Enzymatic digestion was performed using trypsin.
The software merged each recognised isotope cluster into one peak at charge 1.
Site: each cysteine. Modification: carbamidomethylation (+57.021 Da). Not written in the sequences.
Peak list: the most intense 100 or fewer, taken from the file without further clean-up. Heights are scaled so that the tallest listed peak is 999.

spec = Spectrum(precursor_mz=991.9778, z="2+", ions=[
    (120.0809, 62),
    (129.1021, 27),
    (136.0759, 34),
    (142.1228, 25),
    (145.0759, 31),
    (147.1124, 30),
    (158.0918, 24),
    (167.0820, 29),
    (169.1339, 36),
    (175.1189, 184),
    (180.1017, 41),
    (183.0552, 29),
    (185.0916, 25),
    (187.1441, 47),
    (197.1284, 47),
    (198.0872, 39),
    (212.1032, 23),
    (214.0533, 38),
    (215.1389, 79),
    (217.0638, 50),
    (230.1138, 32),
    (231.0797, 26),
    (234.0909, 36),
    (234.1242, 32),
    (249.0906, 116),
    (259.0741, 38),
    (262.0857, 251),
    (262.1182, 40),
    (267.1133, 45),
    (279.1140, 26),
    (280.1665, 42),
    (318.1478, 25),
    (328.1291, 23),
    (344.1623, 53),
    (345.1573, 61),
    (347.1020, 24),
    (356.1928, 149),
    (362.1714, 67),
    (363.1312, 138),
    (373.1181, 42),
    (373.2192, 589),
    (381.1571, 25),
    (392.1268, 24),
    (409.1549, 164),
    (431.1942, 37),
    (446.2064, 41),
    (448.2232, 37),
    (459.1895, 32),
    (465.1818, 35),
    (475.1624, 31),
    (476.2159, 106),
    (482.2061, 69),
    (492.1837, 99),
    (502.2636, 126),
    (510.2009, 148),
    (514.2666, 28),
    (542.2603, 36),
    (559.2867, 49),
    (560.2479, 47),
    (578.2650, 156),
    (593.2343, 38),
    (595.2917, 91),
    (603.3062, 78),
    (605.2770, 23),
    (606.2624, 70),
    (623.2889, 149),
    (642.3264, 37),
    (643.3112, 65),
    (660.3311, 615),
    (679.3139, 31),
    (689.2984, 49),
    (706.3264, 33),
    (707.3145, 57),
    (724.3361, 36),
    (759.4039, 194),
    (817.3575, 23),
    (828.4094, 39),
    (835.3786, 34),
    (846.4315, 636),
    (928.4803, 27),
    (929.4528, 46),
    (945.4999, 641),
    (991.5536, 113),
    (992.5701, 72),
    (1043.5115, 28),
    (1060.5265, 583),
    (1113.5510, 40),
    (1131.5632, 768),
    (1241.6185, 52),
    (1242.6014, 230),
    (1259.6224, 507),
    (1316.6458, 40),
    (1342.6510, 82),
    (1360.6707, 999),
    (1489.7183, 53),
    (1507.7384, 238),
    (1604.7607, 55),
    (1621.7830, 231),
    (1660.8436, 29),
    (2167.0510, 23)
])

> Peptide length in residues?
Residues: 18.

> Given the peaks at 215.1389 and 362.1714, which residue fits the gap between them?
The separation is 147.0325, consistent with methionine (M) with oxidation at residue mass 147.0354.

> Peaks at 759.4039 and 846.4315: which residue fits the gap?
The spacing comes out at 87.0276. That corresponds to serine (S), residue mass 87.0320.

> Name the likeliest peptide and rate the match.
{"LTM(+15.99)NFTQADVSVGTEPTR": "very high, 99%"}

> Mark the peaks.
120.0809 is F immonium | 158.0918 is y1-NH3 | 175.1189 is y1 | 187.1441 is a2 | 197.1284 is b2-H2O | 212.1032 is int TQ-H2O | 215.1389 is b2 | 230.1138 is int TQ | 231.0797 is int TM(+15.99)-H2O | 234.0909 is int M(+15.99)N-CO | 234.1242 is int NF-CO | 249.0906 is int TM(+15.99) | 262.0857 is int M(+15.99)N | 262.1182 is int NF | 344.1623 is b3-H2O | 356.1928 is y3-NH3 | 362.1714 is b3 | 363.1312 is int TM(+15.99)N | 373.2192 is y3 | 409.1549 is int M(+15.99)NF | 448.2232 is a4 | 459.1895 is b4-NH3 | 476.2159 is b4 | 502.2636 is y4 | 510.2009 is int TM(+15.99)NF | 559.2867 is b5-CH4SO | 595.2917 is a5 | 603.3062 is y5 | 605.2770 is b5-H2O | 606.2624 is b5-NH3 | 623.2889 is b5 | 642.3264 is y6-H2O | 660.3311 is y6 | 706.3264 is b6-H2O | 724.3361 is b6 | 759.4039 is y7 | 846.4315 is y8 | 928.4803 is y9-NH3 | 945.4999 is y9 | 1060.5265 is y10 | 1113.5510 is y11-H2O | 1131.5632 is y11 | 1241.6185 is y12-H2O | 1242.6014 is y12-NH3 | 1259.6224 is y12 | 1316.6458 is b13-CH4SO | 1342.6510 is y13-H2O | 1360.6707 is y13 | 1489.7183 is y14-H2O | 1507.7384 is y14 | 1604.7607 is y15-NH3 | 1621.7830 is y15

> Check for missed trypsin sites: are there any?
There are none.